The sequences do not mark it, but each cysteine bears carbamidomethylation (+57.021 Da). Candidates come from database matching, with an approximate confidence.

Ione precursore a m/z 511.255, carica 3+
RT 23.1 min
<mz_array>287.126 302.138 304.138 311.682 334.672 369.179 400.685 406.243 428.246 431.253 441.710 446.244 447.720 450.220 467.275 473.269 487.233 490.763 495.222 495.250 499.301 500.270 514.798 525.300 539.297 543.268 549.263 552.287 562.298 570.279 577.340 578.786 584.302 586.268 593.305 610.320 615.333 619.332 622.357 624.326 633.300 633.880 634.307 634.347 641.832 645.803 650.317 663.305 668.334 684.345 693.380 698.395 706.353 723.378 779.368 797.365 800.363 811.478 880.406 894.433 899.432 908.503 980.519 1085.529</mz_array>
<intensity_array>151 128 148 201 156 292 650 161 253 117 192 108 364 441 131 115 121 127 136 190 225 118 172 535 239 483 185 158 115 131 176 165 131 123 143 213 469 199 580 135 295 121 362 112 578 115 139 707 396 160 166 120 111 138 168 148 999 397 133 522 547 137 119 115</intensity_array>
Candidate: FVEASVVHNTGSER (confidence 90%)
Mods: none; Formula: C65H102N20O23; Calculated mass: 1530.7427 Da; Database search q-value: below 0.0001; Source protein: MACPF domain-containing protein At4g24290 (At4g24290, Q9STW5); Taxon: Arabidopsis thaliana; Residues the ladder does not order: F1-E3, S5-V6, T10-R14
Annotated peaks:
y7^2	400.685
y8-17^2	441.710
y8^2	450.220
y10^2	543.268
y5	549.263
y11-17^2	570.279
y11^2	578.786
y12-18^2	634.307
y6	663.305
y7	800.363
y8	899.432
y10	1085.529

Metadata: Species of origin: Arabidopsis thaliana. Digest: trypsin. Acquisition was done on maXis.